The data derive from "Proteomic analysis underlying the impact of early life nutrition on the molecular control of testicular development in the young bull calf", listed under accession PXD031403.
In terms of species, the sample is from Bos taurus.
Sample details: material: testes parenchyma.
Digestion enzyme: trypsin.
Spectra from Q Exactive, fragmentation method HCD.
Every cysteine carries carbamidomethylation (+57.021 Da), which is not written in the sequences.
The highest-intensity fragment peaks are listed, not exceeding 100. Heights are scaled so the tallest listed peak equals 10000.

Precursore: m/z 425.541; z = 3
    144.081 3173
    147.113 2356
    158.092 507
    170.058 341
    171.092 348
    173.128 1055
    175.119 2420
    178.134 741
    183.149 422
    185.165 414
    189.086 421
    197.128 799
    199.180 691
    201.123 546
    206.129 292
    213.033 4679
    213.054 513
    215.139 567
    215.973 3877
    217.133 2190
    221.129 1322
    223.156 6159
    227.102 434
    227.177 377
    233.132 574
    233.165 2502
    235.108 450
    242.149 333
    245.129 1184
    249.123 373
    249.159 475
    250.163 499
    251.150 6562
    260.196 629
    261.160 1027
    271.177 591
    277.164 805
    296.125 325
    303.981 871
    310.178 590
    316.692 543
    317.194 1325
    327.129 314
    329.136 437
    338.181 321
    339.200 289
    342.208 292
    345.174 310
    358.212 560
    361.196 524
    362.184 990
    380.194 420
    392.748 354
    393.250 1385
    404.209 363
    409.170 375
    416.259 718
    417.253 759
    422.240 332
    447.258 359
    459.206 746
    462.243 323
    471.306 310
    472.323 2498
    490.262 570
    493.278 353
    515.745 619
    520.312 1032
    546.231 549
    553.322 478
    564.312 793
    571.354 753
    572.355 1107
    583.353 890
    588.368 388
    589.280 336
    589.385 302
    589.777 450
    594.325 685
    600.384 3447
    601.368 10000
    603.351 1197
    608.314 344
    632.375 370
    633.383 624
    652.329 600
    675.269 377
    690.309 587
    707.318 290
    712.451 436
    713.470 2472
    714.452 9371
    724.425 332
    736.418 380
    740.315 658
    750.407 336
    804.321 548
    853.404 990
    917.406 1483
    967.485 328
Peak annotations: 147.11 y1; 217.13 a2; 245.13 b2; 329.14 y5-H2O++; 345.17 y3-CH4SO; 358.21 b3; 404.21 prec-CH4SO+++; 409.17 y3; 459.21 y7++; 515.75 y8++; 546.23 y4; 589.28 y9++; 589.78 y9++ 13C; 675.27 y5; 740.32 y6-CH4SO; 804.32 y6; 853.40 y7-CH4SO; 917.41 y7
Match: PFILEEHM[+15.9949]DK (prob. 90%)
Modified residues: oxidation on M8
Calculated mass: 1273.6013 Da
Matched intensity: 13%
Backbone bonds with an ion: 8 of 9
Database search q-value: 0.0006
Species: Bos taurus
Precursor neutral mass: 1273.601 Da
Order not fixed by the main ion series: M8-D9